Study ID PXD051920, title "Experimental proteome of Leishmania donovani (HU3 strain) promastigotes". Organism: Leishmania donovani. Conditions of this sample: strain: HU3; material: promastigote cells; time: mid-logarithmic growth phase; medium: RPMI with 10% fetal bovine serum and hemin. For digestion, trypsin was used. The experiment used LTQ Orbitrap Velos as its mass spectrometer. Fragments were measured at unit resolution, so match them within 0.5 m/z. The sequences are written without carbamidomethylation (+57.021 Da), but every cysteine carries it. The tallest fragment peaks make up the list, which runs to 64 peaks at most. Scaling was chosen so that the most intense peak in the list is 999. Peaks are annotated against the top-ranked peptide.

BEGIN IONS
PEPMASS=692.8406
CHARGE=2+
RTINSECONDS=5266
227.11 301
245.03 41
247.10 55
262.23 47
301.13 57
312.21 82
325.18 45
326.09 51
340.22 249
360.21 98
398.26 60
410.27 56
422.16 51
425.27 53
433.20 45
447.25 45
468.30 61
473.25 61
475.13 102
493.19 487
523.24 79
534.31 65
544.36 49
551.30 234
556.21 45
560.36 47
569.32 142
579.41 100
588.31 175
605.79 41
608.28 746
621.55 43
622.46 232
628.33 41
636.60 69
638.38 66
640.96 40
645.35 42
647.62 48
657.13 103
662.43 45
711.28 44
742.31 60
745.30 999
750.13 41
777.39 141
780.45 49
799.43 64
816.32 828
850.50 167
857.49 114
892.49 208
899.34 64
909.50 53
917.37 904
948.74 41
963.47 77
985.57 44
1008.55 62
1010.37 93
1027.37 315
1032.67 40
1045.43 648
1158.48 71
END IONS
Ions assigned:
- y2 +SR, 262.23
- y3 +C, 422.16
- y4 +A, 493.19
- y5 +D, 608.28
- y6 +H, 745.30
- y7 +A, 816.32
- y8 +T, 917.37
- y9 +Q, 1045.43
- y9(2+), 523.24
- y10 +I, 1158.48
- b2 +[+42.0106]-AL, 227.11
- b3 +I, 340.22
- b4 +Q, 468.30
- b5 +T, 569.32
- b7 +AH, 777.39
- b8 +D, 892.49
- b9 +A, 963.47
- y2-NH3, 245.03
- y4-H2O, 475.13
- y8-H2O, 899.34
- b5-H2O, 551.30
- b6-H2O, 622.46
- a3, 312.21
Candidate: [+42.0106]-ALIQTAHDACSR (confidence 99%)
Modifications: acetylation on the N-terminus | Precursor mass error: +7.3 ppm | Protein match: Leucine carboxyl methyltransferase 1 (CGC20_29870, A0A3Q8IGT9) | Protein's organism: Leishmania donovani | Residues whose order the peaks leave open: A1-L2, S11-R12